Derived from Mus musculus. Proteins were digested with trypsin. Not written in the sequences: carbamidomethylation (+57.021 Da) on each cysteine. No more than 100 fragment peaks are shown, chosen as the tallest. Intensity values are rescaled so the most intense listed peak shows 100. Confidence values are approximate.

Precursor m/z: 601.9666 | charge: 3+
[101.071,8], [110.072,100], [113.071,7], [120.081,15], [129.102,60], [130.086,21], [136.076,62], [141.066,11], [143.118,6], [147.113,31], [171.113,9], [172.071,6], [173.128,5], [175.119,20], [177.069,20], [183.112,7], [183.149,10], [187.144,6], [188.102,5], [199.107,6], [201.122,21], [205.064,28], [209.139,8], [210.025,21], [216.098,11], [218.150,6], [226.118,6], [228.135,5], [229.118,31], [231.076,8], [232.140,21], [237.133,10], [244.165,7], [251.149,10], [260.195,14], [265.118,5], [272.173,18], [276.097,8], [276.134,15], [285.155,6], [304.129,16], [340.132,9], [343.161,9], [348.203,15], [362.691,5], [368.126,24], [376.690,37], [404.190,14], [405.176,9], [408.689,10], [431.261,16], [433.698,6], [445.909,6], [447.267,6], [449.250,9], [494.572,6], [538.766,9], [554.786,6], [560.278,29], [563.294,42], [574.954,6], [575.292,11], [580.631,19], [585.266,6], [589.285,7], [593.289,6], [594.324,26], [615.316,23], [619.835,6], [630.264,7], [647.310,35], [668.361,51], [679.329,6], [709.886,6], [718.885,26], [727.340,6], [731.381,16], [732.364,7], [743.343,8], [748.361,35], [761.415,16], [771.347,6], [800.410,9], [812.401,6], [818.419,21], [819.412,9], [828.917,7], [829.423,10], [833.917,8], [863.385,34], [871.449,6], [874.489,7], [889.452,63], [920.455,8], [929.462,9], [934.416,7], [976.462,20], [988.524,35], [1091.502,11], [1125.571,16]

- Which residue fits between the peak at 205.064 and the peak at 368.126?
  The step is 163.062; tyrosine (Y) has residue mass 163.063 and matches it.

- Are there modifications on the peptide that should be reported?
  Yes. Reportable: oxidation on M1.

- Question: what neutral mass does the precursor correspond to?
  1802.878 Da, i.e. (m/z − 1.00728) × 3.

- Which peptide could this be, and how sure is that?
  M[Oxidation]GYTPLHVASHYGNIK (almost certain, 99%)

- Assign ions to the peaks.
  Imm-H (110.072), y8 (889.452), Imm-Y (136.076), y1-H2O (129.102), y12²⁺ (668.361), y10²⁺ (563.294), y9 (988.524), y1 (147.113), b2 (205.064), y5 (594.324), y13²⁺ (718.885), b3 (368.126), b6-CH4SO (615.316), y7 (818.419), y1-NH3 (130.086), a2 (177.069), parent-CH4SO³⁺ (580.631), y10 (1125.571), y4 (431.261), y6 (731.381), b3-CH4SO (304.129), int(PLH) (348.203), y2 (260.195), b2-CH4SO (141.066), int(HV) (237.133), b7²⁺ (408.689), int(LH) (251.149), b4-CH4SO (405.176), int(TPLH) (449.250), a3 (340.132), int(VA) (171.113), y14²⁺ (800.410), int(HV-CO) (209.139), int(GN) (172.071), int(TP) (199.107), y11²⁺ (619.835), int(VA-CO) (143.118), int(GNI) (285.155), y10-NH3²⁺ (554.786), y13-H2O²⁺ (709.886), int(PLHV) (447.267), y8-H2O (871.449), int(NI) (228.135), int(YT) (265.118)
Likely also present: LDLDTSGVGDGR, charge 2, m/z 602.79; its peaks: y1 (175.119), b2 (229.118), y2 (232.140), y4 (404.190), y6 (560.278), y7 (647.310), y8 (748.361), y9 (863.385), y10 (976.462), y11 (1091.502)